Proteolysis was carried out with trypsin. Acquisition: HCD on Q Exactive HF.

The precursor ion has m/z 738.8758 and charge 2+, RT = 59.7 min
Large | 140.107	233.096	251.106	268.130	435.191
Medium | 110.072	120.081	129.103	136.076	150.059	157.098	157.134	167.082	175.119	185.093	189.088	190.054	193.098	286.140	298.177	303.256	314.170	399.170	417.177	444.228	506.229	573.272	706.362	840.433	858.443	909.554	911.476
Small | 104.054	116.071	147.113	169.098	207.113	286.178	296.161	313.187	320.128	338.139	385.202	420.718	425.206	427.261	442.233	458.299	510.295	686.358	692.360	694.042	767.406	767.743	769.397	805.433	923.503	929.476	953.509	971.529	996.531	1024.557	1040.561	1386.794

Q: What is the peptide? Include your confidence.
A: {"MQK(+56.03)EITALAPSTM": "highly likely"}

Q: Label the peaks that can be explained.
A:
* 435.191 = y4
* 251.106 = y2
* 268.130 = internal PST-H2O
* 233.096 = y2-H2O
* 506.229 = y5
* 444.228 = b3
* 858.443 = b7
* 573.272 = b4
* 840.433 = b7-H2O
* 286.140 = internal PST
* 150.059 = y1
* 417.177 = y4-H2O
* 338.139 = y3
* 420.718 = b7-H2O^2+
* 442.233 = internal QK(+56.03)E
* 104.054 = imm M
* 1024.557 = b9-H2O
* 686.358 = b5
* 320.128 = y3-H2O
* 971.529 = b8
* 286.178 = internal ITA
* 769.397 = b6-H2O
* 953.509 = b8-H2O
* 385.202 = b6-H2O^2+

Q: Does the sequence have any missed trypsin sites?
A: None.

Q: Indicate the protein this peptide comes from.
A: Actin, cytoplasmic 2 (ACTG1, P63261), residues 313 to 325 (other genes whose proteins hold it: 5).

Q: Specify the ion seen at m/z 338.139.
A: You are looking at y3 at m/z 338.139, which corresponds to the last 3 residues (STM), charge 1+.

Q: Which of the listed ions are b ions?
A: b3, b4, b5, b7 and b8.